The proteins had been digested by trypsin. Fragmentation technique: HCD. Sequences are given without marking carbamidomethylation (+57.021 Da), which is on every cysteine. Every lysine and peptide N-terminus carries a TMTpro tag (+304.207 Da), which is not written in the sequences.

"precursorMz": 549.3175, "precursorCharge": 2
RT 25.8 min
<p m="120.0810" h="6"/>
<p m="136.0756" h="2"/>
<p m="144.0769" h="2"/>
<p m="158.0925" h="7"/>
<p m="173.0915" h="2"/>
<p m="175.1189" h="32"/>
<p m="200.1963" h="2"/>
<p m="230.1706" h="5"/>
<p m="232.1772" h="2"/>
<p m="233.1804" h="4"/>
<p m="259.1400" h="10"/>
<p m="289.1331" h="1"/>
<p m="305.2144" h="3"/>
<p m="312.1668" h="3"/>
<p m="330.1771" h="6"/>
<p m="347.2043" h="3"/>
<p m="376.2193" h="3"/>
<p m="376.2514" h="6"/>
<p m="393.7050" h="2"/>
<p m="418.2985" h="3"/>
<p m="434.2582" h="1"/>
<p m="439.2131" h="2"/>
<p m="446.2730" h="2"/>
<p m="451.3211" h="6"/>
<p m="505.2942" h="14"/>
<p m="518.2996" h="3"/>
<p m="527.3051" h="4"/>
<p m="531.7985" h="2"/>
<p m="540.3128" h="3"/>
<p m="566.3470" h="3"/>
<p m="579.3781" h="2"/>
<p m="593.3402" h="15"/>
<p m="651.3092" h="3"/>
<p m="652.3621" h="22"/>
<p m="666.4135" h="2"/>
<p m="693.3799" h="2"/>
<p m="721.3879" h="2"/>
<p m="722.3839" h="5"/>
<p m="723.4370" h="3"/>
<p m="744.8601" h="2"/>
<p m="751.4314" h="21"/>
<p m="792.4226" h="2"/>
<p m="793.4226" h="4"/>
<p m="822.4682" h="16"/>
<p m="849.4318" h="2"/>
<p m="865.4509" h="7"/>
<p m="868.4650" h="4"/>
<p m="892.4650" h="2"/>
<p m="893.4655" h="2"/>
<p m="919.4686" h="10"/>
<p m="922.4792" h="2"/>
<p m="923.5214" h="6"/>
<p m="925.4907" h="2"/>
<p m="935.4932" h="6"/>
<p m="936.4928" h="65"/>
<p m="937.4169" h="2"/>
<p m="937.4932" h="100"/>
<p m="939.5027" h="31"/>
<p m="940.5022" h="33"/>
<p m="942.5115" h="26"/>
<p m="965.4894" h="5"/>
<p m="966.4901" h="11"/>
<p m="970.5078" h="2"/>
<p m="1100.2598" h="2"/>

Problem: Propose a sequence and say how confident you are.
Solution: AEFVATR (99%)

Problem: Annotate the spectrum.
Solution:
y1	175.1189
b3	652.3621
b4	751.4314
b5	822.4682
y5	593.3402
b2	505.2942
y2-NH3	259.1400
y1-NH3	158.0925
y3-NH3	330.1771
b6	923.5214
imm. F	120.0810
b1	376.2514
y6	722.3839
a4	723.4370
precursor-H2O²⁺	540.3128
tag ion	305.2144
y3	347.2043
y4	446.2730